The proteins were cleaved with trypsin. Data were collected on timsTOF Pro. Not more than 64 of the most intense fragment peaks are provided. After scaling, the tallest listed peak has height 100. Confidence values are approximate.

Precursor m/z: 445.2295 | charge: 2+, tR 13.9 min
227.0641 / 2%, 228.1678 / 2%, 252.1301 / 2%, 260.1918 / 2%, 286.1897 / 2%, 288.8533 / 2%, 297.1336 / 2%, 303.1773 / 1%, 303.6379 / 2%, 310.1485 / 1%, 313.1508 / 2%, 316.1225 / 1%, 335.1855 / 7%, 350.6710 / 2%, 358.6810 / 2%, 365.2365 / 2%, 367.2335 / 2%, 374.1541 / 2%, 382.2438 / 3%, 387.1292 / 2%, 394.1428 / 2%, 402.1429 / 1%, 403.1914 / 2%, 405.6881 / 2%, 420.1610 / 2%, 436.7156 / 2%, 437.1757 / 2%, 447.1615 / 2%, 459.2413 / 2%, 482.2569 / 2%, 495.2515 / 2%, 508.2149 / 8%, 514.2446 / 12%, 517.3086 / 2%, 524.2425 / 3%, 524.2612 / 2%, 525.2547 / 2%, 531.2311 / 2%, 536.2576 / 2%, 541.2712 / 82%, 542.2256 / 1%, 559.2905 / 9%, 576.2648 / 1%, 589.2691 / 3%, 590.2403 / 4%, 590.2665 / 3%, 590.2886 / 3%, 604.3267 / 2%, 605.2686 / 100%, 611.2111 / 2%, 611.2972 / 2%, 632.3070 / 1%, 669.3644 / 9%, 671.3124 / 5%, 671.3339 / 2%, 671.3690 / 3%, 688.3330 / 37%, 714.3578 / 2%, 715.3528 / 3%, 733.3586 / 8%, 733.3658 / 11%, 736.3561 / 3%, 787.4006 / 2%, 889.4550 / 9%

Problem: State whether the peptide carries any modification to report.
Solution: Modified: yes (oxidation on M6).

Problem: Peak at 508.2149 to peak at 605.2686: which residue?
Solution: Observed 97.0537, residue mass 97.0528, matched to proline (P).

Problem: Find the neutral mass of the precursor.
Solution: The expression (m/z − 1.00728) × 2 evaluates to 888.444 Da.

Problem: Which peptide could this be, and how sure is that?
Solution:
1. GVKPAM(+15.99)DR - 95%

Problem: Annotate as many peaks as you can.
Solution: 382.2438 (b4) | 420.1610 (y3-NH3) | 436.7156 (parent-NH3^2+) | 437.1757 (y3) | 508.2149 (y4) | 541.2712 (y5-CH4SO) | 605.2686 (y5) | 669.3644 (y6-CH4SO) | 715.3528 (b7) | 733.3658 (y6) | 889.4550 (parent)

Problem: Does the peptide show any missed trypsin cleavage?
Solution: No missed cleavages.

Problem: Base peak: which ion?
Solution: At m/z 605.2686 the ion is y5, which denotes the last 5 residues (PAMDR), charge 1+.